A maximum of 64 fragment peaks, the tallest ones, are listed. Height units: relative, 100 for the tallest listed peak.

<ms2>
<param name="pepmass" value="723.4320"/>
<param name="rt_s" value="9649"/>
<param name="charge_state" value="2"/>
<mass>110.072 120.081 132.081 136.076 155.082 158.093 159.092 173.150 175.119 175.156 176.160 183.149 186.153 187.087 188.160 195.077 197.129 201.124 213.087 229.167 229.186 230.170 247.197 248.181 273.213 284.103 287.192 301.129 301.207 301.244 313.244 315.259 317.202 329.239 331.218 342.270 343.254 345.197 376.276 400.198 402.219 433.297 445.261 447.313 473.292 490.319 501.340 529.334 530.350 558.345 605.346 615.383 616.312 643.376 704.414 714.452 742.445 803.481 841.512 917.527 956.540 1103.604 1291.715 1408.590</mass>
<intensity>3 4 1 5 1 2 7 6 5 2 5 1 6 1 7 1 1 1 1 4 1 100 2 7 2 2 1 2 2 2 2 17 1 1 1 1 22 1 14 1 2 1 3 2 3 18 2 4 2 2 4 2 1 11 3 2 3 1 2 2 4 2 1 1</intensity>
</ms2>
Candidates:
1. (+229.16)-IWNVVDNK(+229.16) (0.99)
Formula: C61[13C]8H110N14[15N]2O17 | Precursor error: +3.5 ppm | Bond coverage: 7 of 7 | Taxon: Emiliania huxleyi | Order not fixed by the main ion series: none
Fragment assignments: 159.092 = imm. W, 230.170 = whole tag, 315.259 = a1, 343.254 = b1, 376.276 = y1, 400.198 = WNV internal, 473.292 = y2-17, 490.319 = y2, 501.340 = a2, 529.334 = b2, 605.346 = y3, 615.383 = a3, 643.376 = b3, 704.414 = y4, 714.452 = a4, 742.445 = b4, 803.481 = y5, 841.512 = b5, 917.527 = y6, 956.540 = b6, 1103.604 = y7

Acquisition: The sample was taken from Emiliania huxleyi. Digestion protease: trypsin. Tandem mass spectra were obtained on Q Exactive HF by means of HCD fragmentation.